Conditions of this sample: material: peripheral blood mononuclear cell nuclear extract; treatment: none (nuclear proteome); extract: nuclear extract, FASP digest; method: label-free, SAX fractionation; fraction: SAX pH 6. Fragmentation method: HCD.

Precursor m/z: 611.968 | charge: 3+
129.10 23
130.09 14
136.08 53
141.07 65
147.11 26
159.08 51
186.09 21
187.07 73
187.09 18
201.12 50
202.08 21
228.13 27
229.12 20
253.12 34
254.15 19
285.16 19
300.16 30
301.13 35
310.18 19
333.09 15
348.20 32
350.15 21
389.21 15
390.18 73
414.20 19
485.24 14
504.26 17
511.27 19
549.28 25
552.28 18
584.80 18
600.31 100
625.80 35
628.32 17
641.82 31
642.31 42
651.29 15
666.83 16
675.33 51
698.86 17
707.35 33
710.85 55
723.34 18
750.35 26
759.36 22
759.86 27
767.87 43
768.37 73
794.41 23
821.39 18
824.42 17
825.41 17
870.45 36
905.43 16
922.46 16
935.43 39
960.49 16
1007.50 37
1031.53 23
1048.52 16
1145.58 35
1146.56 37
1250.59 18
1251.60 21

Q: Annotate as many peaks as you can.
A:
y2 +YA	253.12
y3 +H	390.18
y5 +PL	600.31
y8 +GNV	870.45
y9 +H	1007.50
y9++	504.26
y11 +NE	1250.59
y11++	625.80
y12++ +V	675.33
y13++ +A	710.85
y14++ +N	767.87
y15++ +I	824.42
b2 +AD	187.07
b3 +I	300.16
b4 +N	414.20
b5 +A	485.24
y14-NH3++	759.36
a2	159.08
internal NA	186.09
internal DI-CO	201.12
internal IN	228.13
internal DI	229.12
internal NAV	285.16
internal HY	301.13
internal PLH	348.20
internal PLHY	511.27
Y immonium	136.08
y14-NH3++ isotope	759.86
y14++ isotope	768.37
y11 isotope	1251.60

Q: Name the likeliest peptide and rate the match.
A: ADINAVNEHGNVPLHYA, probability 99%

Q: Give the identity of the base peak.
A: m/z 600.31 corresponds to y5, i.e. the last 5 residues (PLHYA), charge 1+.

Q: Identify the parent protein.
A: Scaffold protein ILK (ILK, Q13418), residues 91 to 107.

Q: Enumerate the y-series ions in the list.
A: y2, y3, y5, y8, y9, y11, y12, y13, y14 and y15.